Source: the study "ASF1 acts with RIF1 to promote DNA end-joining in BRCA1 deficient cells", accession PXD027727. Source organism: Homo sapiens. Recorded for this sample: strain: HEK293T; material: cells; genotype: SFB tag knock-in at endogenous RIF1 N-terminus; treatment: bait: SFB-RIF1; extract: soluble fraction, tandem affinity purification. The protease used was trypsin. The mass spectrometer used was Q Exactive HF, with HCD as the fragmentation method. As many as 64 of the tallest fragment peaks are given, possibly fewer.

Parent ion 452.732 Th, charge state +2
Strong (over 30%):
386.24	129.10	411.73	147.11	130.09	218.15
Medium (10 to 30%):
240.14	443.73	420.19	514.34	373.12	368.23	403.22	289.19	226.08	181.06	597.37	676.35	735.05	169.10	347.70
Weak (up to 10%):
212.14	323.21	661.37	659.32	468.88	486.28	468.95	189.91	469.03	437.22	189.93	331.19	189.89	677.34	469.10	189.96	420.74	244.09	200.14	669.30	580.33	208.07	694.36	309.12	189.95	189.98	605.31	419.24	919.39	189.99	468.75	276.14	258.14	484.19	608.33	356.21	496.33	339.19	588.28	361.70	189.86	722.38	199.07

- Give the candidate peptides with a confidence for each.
  ENM(ox)KPAAK - 0.99

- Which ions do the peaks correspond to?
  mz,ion
129.10,y(1)-H2O
130.09,y(1)-NH3
147.11,y(1)
200.14,y(2)-H2O
218.15,y(2)
226.08,b(2)-H2O
240.14,PAA internal
244.09,b(2)
289.19,y(3)
331.19,y(6)^2
368.23,y(4)-H2O
373.12,b(3)-H2O
386.24,y(4)
443.73,precursor-H2O^2
514.34,y(5)
597.37,y(6)-CH4SO
661.37,y(6)
669.30,b(6)-H2O

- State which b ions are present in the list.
  b2.

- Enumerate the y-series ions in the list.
  y1, y2, y3, y4, y5 and y6.

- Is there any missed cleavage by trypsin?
  No missed sites.

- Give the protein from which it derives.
  Telomere-associated protein RIF1 (RIF1, Q5UIP0), residues 1018 to 1025.